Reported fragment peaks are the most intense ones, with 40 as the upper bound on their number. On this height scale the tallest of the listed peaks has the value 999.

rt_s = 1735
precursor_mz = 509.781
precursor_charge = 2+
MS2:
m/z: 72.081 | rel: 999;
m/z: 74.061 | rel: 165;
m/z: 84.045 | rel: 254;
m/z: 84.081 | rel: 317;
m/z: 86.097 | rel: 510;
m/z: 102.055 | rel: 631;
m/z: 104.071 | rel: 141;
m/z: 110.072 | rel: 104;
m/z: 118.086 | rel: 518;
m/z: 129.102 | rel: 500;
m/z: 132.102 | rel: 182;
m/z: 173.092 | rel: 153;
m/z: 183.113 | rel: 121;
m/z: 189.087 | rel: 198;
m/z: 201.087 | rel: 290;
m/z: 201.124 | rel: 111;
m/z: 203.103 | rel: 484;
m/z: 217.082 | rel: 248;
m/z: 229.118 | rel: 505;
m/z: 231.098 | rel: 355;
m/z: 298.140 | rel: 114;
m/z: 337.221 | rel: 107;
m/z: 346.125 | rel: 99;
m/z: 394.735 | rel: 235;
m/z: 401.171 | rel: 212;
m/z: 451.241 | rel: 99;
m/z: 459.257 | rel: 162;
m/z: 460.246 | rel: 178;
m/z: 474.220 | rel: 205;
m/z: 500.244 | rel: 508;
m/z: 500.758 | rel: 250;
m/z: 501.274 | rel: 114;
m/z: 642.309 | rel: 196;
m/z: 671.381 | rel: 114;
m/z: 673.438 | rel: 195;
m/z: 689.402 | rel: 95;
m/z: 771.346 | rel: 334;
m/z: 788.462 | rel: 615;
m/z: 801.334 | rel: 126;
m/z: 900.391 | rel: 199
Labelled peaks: [(118.086, "y1"), (673.438, "y6"), (337.221, "y6(2+)"), (788.462, "y7"), (394.735, "y7(2+)"), (459.257, "y8(2+)"), (231.098, "b2"), (346.125, "b3"), (451.241, "b8(2+)"), (74.061, "a1"), (203.103, "a2"), (72.081, "Imm-V"), (84.045, "Imm-E-H2O"), (84.081, "Imm-K-NH3"), (86.097, "Imm-L/I"), (102.055, "Imm-E")]
Assignment: TEDSKRIAV (99%)
Modifications: none | Molecular formula: C42H75N13O16 | Monoisotopic mass: 1017.5455 Da | Taxon: Homo sapiens | Residues the ladder does not order: S4-A8

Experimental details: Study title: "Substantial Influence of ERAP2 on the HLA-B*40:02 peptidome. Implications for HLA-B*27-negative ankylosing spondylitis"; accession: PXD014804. Derived from Homo sapiens. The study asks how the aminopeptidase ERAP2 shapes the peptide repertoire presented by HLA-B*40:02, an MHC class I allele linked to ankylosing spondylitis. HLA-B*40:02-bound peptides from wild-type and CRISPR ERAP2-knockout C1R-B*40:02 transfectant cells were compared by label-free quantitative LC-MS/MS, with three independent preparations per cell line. Conditions of this sample: strain: HMy2.C1R transfected with HLA-B*40:02; material: B lymphoblastoid cells; extract: HLA class I-bound peptides (W6/32 immunoaffinity, acid elution). The peptides were analyzed without enzymatic digestion. Fragmentation: HCD; instrument: Q Exactive.